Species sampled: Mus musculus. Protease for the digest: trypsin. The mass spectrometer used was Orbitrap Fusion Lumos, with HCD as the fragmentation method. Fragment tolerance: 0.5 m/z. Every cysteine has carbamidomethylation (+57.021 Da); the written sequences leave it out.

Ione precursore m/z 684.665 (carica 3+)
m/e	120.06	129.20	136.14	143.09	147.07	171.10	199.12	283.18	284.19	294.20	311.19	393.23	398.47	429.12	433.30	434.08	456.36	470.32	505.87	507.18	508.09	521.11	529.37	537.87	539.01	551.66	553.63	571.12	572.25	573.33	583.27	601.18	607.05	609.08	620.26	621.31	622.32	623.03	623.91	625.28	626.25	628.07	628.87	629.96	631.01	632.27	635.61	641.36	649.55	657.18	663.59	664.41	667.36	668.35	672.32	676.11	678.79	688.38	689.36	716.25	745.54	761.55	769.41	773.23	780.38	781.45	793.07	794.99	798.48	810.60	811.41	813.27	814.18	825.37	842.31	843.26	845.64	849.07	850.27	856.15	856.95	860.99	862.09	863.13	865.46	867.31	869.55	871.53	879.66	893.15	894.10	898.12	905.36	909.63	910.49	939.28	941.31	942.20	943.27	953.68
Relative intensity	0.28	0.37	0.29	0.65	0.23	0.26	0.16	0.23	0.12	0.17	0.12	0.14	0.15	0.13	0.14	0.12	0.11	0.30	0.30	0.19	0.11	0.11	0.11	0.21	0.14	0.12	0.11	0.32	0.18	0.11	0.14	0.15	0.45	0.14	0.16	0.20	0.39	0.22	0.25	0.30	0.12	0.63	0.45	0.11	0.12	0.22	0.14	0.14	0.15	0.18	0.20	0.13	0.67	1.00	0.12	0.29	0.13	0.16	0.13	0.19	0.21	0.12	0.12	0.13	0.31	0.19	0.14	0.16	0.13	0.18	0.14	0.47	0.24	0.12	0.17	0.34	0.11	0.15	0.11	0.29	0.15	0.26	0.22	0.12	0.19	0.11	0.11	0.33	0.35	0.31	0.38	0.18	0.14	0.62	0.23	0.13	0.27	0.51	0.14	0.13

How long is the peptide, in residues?
17 residues.

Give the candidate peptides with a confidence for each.
GLPTVRPCNNYCLNVM[+15.9949]K
ID confidence: 0.99

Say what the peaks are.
{"129.20": "y1-18", "136.14": "imm Y", "143.09": "a2", "147.07": "y1", "171.10": "b2", "294.20": "y2", "393.23": "y3", "507.18": "y4", "529.37": "y8^2+", "620.26": "y5", "628.07": "y15^3+ or b11-18^2+", "780.38": "y6", "781.45": "y6 isotope", "793.07": "y12^2+", "842.31": "y13^2+", "893.15": "y14^2+", "953.68": "b16^2+"}